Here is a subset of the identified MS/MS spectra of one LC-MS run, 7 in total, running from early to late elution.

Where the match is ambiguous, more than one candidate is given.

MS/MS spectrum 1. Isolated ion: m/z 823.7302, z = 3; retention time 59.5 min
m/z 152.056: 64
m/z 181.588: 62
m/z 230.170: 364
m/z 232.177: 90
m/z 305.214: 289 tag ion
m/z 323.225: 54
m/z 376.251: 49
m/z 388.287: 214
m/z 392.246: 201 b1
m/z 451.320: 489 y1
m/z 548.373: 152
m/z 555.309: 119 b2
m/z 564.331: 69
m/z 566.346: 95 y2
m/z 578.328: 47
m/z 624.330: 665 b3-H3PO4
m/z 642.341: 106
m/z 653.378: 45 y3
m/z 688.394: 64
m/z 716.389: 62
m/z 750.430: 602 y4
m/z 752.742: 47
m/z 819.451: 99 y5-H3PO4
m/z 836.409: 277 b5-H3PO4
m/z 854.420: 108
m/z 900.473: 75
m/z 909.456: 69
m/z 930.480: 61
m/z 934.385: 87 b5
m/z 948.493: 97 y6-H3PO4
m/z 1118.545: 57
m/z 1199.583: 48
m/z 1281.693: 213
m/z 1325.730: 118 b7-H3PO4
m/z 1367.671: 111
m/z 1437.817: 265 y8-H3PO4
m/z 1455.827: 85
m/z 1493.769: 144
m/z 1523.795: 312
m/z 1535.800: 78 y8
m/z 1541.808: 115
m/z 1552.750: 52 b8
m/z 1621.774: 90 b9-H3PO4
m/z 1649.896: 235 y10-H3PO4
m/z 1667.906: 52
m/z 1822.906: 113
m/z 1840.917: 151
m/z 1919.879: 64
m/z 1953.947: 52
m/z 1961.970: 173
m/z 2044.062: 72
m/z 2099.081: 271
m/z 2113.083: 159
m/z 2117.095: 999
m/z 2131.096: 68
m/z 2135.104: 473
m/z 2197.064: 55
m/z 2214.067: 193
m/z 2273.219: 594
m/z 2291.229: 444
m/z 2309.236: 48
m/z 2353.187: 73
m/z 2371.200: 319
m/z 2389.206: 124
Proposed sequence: (tmtpro)-SYS(ph)PDGK(tmtpro)ES(ph)PSDK(tmtpro)
Chance of being right: 99%
Chemical formula: C82[13C]21H166N18[15N]6O40P2
Monoisotopic mass: 2468.1695 Da
Bond coverage: 8 of 12
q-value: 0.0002
Order not shown by the fragments: S3-D5, G6-E8

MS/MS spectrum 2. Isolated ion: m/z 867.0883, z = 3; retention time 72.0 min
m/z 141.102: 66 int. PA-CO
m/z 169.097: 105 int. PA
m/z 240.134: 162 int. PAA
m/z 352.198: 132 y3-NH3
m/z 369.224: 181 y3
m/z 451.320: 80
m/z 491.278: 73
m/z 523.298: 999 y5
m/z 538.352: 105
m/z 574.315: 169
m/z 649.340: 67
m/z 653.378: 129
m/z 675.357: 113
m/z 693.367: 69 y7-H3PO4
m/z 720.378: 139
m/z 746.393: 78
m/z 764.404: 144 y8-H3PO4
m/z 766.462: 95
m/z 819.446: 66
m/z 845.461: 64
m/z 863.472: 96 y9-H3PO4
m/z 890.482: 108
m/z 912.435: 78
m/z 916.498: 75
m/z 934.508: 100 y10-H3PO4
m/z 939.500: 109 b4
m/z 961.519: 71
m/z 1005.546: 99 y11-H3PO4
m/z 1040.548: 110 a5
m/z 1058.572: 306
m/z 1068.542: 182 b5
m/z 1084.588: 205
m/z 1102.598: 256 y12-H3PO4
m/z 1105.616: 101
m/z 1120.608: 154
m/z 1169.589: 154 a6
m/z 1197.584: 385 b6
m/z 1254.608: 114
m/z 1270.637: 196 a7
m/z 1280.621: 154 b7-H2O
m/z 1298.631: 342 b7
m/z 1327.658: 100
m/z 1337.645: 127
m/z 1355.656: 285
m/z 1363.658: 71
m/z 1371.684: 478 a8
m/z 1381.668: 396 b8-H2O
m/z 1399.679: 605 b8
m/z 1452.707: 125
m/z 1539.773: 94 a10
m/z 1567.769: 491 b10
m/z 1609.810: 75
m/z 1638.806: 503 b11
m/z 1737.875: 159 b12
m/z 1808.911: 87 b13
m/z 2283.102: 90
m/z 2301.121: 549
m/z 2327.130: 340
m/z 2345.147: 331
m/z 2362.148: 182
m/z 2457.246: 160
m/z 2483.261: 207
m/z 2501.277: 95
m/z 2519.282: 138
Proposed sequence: (tmtpro)-RYWEEETTPAAVATS(ph)PGPPR
Chance of being right: 95%
Chemical formula: C106[13C]7H173N28[15N]2O38P
Monoisotopic mass: 2598.2440 Da
Bond coverage: 11 of 19
Order not shown by the fragments: R1-E4, P9-A10, T14-S15, P16-G17, P18-R20

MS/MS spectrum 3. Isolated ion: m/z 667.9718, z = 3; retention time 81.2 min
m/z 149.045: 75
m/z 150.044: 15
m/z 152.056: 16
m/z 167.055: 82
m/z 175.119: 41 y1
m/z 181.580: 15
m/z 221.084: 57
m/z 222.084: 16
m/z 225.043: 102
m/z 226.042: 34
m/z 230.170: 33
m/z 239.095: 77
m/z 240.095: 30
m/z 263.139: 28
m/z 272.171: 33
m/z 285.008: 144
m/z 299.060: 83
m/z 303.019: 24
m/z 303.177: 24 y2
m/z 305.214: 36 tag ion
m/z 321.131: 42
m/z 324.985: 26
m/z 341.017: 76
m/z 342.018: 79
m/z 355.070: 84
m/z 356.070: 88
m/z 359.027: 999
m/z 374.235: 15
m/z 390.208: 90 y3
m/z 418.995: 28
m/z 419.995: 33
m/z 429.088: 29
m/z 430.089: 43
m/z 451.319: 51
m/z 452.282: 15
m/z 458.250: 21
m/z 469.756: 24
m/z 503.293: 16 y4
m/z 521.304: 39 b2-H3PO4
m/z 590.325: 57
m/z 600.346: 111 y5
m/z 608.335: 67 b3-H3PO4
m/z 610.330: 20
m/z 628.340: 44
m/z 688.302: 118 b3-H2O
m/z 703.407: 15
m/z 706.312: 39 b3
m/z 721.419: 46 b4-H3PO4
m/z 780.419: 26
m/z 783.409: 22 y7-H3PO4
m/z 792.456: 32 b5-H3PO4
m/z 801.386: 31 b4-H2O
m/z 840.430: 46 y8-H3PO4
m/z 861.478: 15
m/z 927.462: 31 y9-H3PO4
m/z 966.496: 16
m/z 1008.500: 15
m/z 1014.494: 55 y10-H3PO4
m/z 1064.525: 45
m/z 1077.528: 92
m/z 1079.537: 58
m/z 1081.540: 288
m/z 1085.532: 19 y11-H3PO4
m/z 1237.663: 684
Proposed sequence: (tmtpro)-S(ph)FSLASSGNS(ph)PISQR
Chance of being right: 95%
Chemical formula: C72[13C]7H131N21[15N]2O33P2
Monoisotopic mass: 2000.8930 Da
Bond coverage: 6 of 14
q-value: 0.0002
Order not shown by the fragments: S1-S3, L4-S10

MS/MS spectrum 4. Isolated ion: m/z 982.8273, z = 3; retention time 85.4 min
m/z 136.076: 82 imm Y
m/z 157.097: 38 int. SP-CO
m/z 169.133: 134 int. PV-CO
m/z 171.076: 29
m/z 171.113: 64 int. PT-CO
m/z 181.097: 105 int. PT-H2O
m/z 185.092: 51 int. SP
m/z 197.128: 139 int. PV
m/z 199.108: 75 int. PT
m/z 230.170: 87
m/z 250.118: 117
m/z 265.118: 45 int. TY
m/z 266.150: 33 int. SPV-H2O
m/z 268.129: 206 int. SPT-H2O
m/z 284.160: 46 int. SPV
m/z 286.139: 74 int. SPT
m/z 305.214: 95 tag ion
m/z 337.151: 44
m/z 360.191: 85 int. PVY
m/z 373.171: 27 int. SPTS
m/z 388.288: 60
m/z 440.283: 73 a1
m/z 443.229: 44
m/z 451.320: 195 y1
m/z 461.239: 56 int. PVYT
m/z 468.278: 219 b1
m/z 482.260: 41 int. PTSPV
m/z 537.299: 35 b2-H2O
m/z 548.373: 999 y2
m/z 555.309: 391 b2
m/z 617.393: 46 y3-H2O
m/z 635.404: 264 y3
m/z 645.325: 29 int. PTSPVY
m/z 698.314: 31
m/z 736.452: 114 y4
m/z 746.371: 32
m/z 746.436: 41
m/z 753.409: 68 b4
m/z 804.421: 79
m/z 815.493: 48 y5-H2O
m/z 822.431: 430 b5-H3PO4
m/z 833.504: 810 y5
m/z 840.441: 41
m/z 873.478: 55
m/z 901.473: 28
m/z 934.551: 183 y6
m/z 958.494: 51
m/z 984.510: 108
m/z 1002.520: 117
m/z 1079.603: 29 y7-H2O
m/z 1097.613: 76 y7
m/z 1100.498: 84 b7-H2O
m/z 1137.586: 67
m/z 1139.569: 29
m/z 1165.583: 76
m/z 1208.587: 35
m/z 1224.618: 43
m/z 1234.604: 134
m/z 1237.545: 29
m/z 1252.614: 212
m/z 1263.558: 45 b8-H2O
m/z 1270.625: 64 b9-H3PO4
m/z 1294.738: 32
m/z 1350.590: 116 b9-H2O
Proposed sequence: (tmtpro)-YSPTS(ph)PTYSPTSPVYTPTSPK(tmtpro)
Chance of being right: 85%
Close rivals: (tmtpro)-YSPTSPT(ph)YSPTSPVYTPTSPK(tmtpro) - 10%
Chemical formula: C119[13C]14H203N24[15N]4O44P
Monoisotopic mass: 2945.4597 Da
Bond coverage: 10 of 20
Order not shown by the fragments: P3-T4, S5-V14

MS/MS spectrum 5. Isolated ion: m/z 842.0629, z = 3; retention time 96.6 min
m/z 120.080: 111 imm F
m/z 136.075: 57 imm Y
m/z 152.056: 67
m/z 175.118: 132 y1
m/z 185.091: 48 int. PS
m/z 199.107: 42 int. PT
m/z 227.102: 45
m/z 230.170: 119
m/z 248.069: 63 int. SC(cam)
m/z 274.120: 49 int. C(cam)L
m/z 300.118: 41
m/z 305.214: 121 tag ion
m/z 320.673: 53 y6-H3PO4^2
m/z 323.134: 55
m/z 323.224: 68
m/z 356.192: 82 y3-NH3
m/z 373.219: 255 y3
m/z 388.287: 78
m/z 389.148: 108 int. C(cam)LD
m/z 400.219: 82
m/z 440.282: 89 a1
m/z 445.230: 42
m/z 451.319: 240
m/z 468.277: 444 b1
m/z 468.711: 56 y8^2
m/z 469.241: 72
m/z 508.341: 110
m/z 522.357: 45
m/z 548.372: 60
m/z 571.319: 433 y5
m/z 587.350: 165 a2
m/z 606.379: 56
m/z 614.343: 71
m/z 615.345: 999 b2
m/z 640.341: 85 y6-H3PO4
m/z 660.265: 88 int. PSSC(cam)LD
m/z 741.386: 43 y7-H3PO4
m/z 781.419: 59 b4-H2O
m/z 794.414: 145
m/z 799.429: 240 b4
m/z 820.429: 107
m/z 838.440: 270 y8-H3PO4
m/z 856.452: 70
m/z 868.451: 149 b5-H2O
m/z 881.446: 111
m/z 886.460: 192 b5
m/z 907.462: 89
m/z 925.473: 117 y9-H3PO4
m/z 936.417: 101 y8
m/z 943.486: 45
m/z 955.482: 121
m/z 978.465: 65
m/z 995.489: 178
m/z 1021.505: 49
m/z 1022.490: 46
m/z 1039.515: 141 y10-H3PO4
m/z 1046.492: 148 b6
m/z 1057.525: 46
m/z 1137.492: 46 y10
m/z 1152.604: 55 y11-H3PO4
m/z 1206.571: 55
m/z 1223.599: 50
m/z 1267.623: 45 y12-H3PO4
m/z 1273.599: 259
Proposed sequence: (tmtpro)-YFPSSC(cam)LDLNSPTS(ph)PTPTR
Chance of being right: 98%
Chemical formula: C101[13C]7H168N25[15N]2O38PS
Monoisotopic mass: 2523.1677 Da
Bond coverage: 10 of 18
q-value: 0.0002
Order not shown by the fragments: P3-S4, L7-L9, N10-S11, P12-S14, P15-T16, P17-T18

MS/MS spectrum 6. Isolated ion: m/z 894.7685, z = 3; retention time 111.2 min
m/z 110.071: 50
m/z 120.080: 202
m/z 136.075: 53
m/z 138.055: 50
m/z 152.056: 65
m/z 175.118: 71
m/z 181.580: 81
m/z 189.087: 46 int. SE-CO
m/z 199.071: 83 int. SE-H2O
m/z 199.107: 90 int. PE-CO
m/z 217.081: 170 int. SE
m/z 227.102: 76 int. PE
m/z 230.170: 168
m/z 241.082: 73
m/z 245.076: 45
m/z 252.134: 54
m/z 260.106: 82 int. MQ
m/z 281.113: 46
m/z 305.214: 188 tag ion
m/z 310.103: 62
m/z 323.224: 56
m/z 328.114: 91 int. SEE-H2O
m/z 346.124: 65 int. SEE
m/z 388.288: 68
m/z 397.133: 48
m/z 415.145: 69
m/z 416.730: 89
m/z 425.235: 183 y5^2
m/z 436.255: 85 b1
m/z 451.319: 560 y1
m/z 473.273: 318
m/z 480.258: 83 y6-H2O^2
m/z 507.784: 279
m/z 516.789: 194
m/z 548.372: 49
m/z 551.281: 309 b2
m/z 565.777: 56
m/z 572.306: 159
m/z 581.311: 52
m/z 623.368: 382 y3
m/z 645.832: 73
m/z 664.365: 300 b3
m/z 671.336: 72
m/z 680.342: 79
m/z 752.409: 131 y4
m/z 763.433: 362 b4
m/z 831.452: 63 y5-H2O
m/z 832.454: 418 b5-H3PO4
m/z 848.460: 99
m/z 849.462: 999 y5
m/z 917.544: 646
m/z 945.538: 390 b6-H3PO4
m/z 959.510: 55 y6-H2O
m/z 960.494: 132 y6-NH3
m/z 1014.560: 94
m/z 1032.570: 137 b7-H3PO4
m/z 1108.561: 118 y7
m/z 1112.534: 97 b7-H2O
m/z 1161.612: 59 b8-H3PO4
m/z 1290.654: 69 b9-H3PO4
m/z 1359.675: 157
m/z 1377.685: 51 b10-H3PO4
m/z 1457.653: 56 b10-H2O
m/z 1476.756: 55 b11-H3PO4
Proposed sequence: (tmtpro)-MDLVS(ph)LSEESVMQPEGDK(tmtpro)
Chance of being right: 99%
Chemical formula: C98[13C]14H187N22[15N]4O42PS2
Monoisotopic mass: 2681.2826 Da
Bond coverage: 9 of 17
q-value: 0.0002
Order not shown by the fragments: S5-V11, M12-Q13, G16-D17

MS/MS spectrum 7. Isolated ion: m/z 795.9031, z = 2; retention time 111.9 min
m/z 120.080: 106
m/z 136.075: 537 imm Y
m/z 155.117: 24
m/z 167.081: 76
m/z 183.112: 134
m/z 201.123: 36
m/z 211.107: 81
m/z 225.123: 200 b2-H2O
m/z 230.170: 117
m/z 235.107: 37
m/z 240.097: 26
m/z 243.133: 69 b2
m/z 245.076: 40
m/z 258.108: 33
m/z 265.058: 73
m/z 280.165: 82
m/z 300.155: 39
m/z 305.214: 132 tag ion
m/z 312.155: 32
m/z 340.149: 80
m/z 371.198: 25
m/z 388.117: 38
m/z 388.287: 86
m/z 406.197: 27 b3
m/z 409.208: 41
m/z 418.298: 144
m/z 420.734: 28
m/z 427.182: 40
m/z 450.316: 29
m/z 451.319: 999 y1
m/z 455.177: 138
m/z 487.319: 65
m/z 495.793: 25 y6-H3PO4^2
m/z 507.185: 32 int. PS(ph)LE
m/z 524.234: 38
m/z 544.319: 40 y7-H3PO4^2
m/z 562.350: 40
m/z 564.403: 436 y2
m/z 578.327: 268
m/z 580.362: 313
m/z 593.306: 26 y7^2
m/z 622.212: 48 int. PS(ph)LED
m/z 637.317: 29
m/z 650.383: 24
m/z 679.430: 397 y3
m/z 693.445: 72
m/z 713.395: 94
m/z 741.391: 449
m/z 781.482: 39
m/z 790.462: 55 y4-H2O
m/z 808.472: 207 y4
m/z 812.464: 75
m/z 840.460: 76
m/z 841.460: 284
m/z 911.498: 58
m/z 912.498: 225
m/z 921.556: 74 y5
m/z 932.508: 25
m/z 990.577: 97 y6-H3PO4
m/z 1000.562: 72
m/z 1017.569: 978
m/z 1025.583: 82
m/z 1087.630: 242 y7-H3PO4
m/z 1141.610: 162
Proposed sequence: (ac)-SLYPS(ph)LEDLK(tmtpro)
Chance of being right: 99%
Chemical formula: C63[13C]7H113N12[15N]2O25P
Monoisotopic mass: 1589.7914 Da
Bond coverage: 7 of 9
Order not shown by the fragments: S1-L2, P4-S5
Likely co-fragmented peptide: (tmtpro)-LC(cam)YVALDFEQEM(ox)ATAASSSSLEK(tmtpro) [z=4] - 578.327 b2 | 580.362 y2 | 693.445 y3 | 741.391 b3 | 840.460 b4 | 911.498 b5

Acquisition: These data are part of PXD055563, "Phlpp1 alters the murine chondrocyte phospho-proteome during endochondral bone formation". Source species: Mus musculus. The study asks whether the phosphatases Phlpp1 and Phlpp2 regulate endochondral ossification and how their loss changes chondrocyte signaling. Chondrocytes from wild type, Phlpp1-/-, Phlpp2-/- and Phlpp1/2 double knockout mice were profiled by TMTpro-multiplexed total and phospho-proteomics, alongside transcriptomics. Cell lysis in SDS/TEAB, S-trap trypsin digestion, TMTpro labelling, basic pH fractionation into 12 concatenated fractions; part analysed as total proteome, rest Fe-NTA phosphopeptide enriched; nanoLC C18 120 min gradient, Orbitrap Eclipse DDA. The sample: material: chondrocytes; extract: phosphopeptide enriched (Fe-NTA); fraction: 03. The proteins had been digested by trypsin.